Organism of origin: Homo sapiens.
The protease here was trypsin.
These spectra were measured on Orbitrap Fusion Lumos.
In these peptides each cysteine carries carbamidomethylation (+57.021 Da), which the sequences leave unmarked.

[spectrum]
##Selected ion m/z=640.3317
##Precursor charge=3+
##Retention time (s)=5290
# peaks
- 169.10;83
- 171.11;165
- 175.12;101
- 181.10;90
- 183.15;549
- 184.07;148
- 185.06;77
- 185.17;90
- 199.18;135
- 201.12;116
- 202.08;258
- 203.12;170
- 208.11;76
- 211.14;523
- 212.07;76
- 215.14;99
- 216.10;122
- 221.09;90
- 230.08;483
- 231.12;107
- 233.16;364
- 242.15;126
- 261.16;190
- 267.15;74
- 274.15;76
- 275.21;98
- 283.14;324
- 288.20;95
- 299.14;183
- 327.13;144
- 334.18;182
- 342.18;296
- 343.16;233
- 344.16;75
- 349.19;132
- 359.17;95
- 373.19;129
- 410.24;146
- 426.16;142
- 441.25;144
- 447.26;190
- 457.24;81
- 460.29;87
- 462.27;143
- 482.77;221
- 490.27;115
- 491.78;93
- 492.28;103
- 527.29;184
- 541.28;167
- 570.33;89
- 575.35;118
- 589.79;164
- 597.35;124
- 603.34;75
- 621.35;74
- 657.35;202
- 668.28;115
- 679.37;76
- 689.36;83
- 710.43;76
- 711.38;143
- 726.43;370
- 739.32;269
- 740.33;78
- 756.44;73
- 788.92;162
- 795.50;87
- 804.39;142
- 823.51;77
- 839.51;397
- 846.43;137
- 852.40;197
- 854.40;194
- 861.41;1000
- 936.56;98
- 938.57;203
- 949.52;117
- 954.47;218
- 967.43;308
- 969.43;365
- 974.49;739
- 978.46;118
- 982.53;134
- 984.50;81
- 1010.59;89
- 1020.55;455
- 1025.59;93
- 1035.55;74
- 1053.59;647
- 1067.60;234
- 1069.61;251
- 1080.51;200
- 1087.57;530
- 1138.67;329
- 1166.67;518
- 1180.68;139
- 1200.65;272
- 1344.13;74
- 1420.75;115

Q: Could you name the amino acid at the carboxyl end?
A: Lysine [K].

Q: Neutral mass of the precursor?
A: In daltons, 1917.973, from (m/z − 1.00728) × 3.

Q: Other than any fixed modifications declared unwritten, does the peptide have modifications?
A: None to report.

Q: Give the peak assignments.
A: 275.21 is y2 +KK | 460.29 is y4 +NA | 689.36 is y6 +ND | 861.41 is y8 +GD | 974.49 is y9 +I | 1087.57 is y10 +L | 1200.65 is y11 +L | 1420.75 is y13 +GY | 788.92 is y15^2 +GV | 230.08 is b2 +ND | 343.16 is b3 +L | 212.07 is b2-18 | 202.08 is a2 | 334.18 is int GYL | 447.26 is int GYLL

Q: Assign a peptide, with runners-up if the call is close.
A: NDLGVGYLLIGDNDNAKK (confidence 0.99)